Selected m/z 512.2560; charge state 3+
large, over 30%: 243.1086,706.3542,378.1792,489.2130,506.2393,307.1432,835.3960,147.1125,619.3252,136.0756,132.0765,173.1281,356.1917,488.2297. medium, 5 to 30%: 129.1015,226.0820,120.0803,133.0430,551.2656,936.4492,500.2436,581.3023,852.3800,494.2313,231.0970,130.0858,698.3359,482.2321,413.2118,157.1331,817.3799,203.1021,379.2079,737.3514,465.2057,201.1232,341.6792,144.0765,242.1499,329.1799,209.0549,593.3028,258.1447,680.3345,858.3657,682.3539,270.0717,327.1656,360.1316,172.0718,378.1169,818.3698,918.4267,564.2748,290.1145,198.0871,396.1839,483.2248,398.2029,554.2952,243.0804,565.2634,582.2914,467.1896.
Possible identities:
1. NQIGSVTESIQAC(cam)K | about even, 50%
2. NQIGSVTESLQAC(cam)K | about even, 50%
Neutral mass: 1533.746 Da
Marked peaks, taking the likeliest candidate:
y1 147.1125
y2 307.1432
y3 378.1792
y4 506.2393
y5 619.3252
y6 706.3542
y7 835.3960
y8 936.4492
b2 243.1086
b3 356.1917
b4 413.2118
b5 500.2436
y1-H2O 129.1015
y1-NH3 130.0858
y2-NH3 290.1145
y4-H2O 488.2297
y4-NH3 489.2130
y7-H2O 817.3799
y7-NH3 818.3698
y8-H2O 918.4267
b2-NH3 226.0820
b4-NH3 396.1839
b5-H2O 482.2321
b5-NH3 483.2248
b6-H2O 581.3023
b6-NH3 582.2914
b7-H2O 682.3539
internal VT-CO 173.1281
internal VT 201.1232
internal TE-CO 203.1021
internal TE 231.0970
internal QI 242.1499
internal IGS 258.1447
internal SIQ 329.1799
internal QAC(cam) 360.1316
imm(C(cam)) 133.0430

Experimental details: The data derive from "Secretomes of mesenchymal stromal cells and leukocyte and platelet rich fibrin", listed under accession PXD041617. The sample was sourced from Homo sapiens. Conditions of this sample: material: L-PRF conditioned medium; extract: conditioned medium, 3 kDa ultrafiltration. Enzyme used for proteolysis: trypsin. The mass spectrometer used was LTQ Orbitrap Elite, with HCD as the fragmentation method.